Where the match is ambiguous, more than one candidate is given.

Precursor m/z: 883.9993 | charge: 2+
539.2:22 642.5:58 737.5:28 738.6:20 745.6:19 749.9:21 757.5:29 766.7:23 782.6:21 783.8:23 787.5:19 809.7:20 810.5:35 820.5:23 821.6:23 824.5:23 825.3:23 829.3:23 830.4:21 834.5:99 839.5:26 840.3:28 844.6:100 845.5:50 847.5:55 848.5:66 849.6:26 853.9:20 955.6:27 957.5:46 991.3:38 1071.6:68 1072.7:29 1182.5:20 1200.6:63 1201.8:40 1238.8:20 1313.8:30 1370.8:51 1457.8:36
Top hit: VPLSGLENLSDLAVALR
P(correct): 99%
Theoretical neutral mass: 1765.9938 Da
Error: -5.5 ppm
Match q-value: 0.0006
Precursor neutral mass: 1765.984 Da
Order not fixed by the main ion series: P2-L3, L12-R17
Fragment assignments: [(642.5, "y6"), (757.5, "y7"), (810.5, "b8"), (834.5, "y16++"), (844.6, "y8"), (845.5, "y8 isotope"), (957.5, "y9"), (1071.6, "y10"), (1072.7, "y10 isotope"), (1200.6, "y11"), (1201.8, "y11 isotope"), (1313.8, "y12"), (1370.8, "y13"), (1457.8, "y14")]

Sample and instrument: The specimen is from Pseudomonas putida KT2440. The study identifies proteins interacting with the PHA granule phasin PhaF in Pseudomonas putida KT2440 by His6-PhaF pull-down compared with no-bait controls on Ni-Sepharose. Separately, the PHA granule-associated proteome was determined using granules isolated by glycerol or sucrose gradient methods from cells grown under nitrogen-limited, PHA-accumulating conditions. Sample details: strain: KT2440; material: PHA granules; medium: M63 nitrogen-limited minimal medium with 15 mM sodium octanoate; time: 24 hours; extract: sucrose gradient granule isolation. The protease used was trypsin. Instrument: LTQ Orbitrap Velos; fragmentation: CID. Fragment m/z values are accurate only to about 0.5.